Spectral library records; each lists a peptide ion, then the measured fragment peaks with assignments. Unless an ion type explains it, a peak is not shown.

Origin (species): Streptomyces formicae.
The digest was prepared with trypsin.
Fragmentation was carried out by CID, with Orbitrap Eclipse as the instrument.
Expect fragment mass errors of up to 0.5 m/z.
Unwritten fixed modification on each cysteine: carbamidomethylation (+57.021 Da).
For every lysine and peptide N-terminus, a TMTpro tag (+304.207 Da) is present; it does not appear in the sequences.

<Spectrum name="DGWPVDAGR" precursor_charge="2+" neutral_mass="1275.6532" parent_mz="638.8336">
<mz_values>303.1 420.2 614.3 629.8 663.4 732.4 857.4 974.5 975.4 1102.5</mz_values>
<intensity_values>542 335 134 363 230 134 525 1000 62 60</intensity_values>
<assignment>"y3" "b1" "y6" "precursor-H2O++" "b3" "a4" "y8" "b6" "b6 13C" "b8"</assignment>
</Spectrum>
Probability: 99%

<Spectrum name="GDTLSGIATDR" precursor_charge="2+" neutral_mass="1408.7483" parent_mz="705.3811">
<mz_values>362.2 374.2 445.2 462.2 477.2 578.3 632.4 691.4 696.5 719.4 720.3 760.4 778.3 832.4 835.5 915.5 933.5 934.5 948.5 949.5 1019.6 1048.5 1120.6 1235.6</mz_values>
<intensity_values>38 57 85 80 692 67 65 168 927 124 24 20 55 32 132 49 1000 172 337 45 220 88 69 944</intensity_values>
<assignment>"b1" "y3-NH3" "y4-NH3" "y4" "b2" "b3" "y6" "b4" "precursor-H2O++" "y7" "y7 13C" "b5-H2O" "b5" "y8" "b6" "y9-H2O" "y9" "y9 13C" "b7" "b7 13C" "b8" "y10" "b9" "b10"</assignment>
</Spectrum>
Probability: 99%

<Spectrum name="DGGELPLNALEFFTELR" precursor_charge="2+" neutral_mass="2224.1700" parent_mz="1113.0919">
<mz_values>420.2 421.2 477.3 518.3 534.3 635.3 663.3 664.3 665.3 666.4 748.4 776.4 777.4 812.4 873.4 941.5 986.6 987.5 1054.5 1083.6 1100.6 1101.6 1125.5 1171.5 1239.7 1284.7 1413.8 1432.7 1449.8 1560.8 1707.8 1788.8 1789.8 1805.9 1920.9</mz_values>
<intensity_values>336 60 47 49 99 139 799 317 108 46 162 1000 470 241 52 138 162 100 127 56 86 63 81 127 138 109 240 62 916 65 27 69 39 166 54</intensity_values>
<assignment>"b1" "b1 13C" "b2" "y4" "b3" "a4" "b4" "b4 13C" "y5" "y5 13C" "a5" "b5" "b5 13C" "y6" "b6" "y7" "b7" "b7 13C" "y8" "b8-NH3" "b8" "b8 13C" "y9" "b9" "y10" "b10" "b11" "y12-NH3" "y12" "b12" "b13" "y16-NH3" "y16-NH3 13C" "y16" "b15-NH3"</assignment>
</Spectrum>
Probability: 99%

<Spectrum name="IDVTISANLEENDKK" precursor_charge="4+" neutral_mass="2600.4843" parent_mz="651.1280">
<mz_values>442.4 451.3 452.2 493.7 499.9 533.3 559.8 616.4 621.3 632.4 680.9 685.8 715.5 733.5 734.3 742.6 799.4 834.9 846.5 847.5 878.5 933.5 1004.6 1005.6 1118.6 1119.6 1231.7</mz_values>
<intensity_values>273 448 63 394 220 131 209 819 826 112 141 1000 118 254 44 295 304 100 405 106 172 78 79 45 60 30 29</intensity_values>
<assignment>"y2++" "y1" "y1 13C" "b7-H2O++" "y3++" "b2" "b8++" "b9++" "y5++" "b3" "b10++" "y6++" "b4-H2O" "b4" "b4 13C" "y7++" "y8++" "y9++" "b5" "b5 13C" "y10++" "b6" "b7" "b7 13C" "b8" "b8 13C" "b9"</assignment>
</Spectrum>
Probability: 99%